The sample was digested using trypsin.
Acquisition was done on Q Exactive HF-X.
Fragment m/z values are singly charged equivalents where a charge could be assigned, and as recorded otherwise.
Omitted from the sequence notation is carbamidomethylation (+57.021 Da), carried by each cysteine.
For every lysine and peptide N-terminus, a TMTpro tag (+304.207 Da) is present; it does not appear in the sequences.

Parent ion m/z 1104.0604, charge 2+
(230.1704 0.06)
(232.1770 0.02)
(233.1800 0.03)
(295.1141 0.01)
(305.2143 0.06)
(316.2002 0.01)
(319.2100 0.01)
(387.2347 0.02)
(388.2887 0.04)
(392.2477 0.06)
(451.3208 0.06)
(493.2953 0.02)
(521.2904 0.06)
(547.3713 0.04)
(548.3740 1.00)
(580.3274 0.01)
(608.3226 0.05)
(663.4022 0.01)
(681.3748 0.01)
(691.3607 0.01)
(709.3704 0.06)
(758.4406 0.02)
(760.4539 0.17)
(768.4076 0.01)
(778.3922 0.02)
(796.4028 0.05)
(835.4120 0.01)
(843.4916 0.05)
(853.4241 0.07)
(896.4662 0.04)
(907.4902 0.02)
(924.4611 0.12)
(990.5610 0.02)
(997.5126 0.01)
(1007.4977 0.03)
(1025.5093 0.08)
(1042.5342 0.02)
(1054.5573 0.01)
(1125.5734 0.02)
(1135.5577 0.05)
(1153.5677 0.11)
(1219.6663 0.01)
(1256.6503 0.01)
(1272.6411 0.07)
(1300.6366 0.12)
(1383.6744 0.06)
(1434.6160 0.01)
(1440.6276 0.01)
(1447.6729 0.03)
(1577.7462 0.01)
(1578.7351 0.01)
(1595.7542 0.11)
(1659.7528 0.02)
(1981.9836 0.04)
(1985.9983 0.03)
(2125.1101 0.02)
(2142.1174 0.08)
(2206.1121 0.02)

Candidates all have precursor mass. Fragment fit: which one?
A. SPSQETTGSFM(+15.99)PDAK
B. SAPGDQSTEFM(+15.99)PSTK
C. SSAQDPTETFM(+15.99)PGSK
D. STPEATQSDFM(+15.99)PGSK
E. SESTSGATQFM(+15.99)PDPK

SESTSGATQFM(+15.99)PDPK, candidate E.

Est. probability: 0.99
Peak assignments: 451.3208 y1 +K, 548.3740 y2 +P, 663.4022 y3 +D, 760.4539 y4 +P, 907.4902 y5 +M(+15.99), 1054.5573 y6 +F, 392.2477 b1 +S, 521.2904 b2 +E, 608.3226 b3 +S, 709.3704 b4 +T, 796.4028 b5 +S, 853.4241 b6 +G, 924.4611 b7 +A, 1025.5093 b8 +T, 1153.5677 b9 +Q, 1300.6366 b10 +F, 1447.6729 b11 +M(+15.99), 1659.7528 b13 +PD, 843.4916 y5-CH4SO, 990.5610 y6-CH4SO, 1219.6663 y8-CH4SO, 691.3607 b4-H2O, 778.3922 b5-H2O, 835.4120 b6-H2O, 1007.4977 b8-H2O, 1135.5577 b9-H2O, 1383.6744 b11-CH4SO, 1595.7542 b13-CH4SO, 493.2953 a2, 580.3274 a3, 681.3748 a4, 768.4076 a5, 896.4662 a7, 997.5126 a8, 1125.5734 a9, 1272.6411 a10, 295.1141 FM(+15.99) internal, 305.2143 tag ion